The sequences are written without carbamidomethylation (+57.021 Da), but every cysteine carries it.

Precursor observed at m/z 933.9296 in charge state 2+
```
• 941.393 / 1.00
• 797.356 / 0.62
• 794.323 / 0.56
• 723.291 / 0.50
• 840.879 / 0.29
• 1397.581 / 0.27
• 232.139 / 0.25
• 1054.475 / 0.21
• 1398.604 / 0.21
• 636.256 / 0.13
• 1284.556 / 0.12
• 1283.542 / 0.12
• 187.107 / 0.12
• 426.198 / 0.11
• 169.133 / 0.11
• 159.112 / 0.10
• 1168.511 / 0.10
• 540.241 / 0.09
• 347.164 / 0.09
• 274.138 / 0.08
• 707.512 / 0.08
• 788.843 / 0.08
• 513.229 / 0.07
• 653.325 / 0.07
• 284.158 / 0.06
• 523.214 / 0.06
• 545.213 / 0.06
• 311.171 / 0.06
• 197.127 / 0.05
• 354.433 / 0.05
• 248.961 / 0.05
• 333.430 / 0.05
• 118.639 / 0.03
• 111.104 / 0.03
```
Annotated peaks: 232.14 -> y2, 347.16 -> y3, 636.26 -> y6, 723.29 -> y7, 794.32 -> y8, 941.39 -> y9, 1054.48 -> y10, 1168.51 -> y11, 1283.54 -> y12, 1397.58 -> y13, 797.36 -> y15^2, 840.88 -> y16^2, 187.11 -> b2, 274.14 -> b3, 788.84 -> y15-NH3^2, 159.11 -> a2, 169.13 -> PV-CO internal, 197.13 -> PV internal, 284.16 -> VSP internal, 311.17 -> PVN internal, 426.20 -> PVND internal, 540.24 -> PVNDN internal, 653.33 -> PVNDNI internal, 1284.56 -> y12 iso1
Top hit: SVSPVNDNIFASSSDDGR
Conf.: 90%
PTMs: none
Calculated mass: 1865.8391 Da
Precursor mass error: +2.9 ppm
Source protein: DDB1- and CUL4-associated factor 5 (DCAF5, Q96JK2)
Observed mass: 1865.845 Da

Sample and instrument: The sample analysed here came from Homo sapiens. The technique used to fragment the peptides was HCD.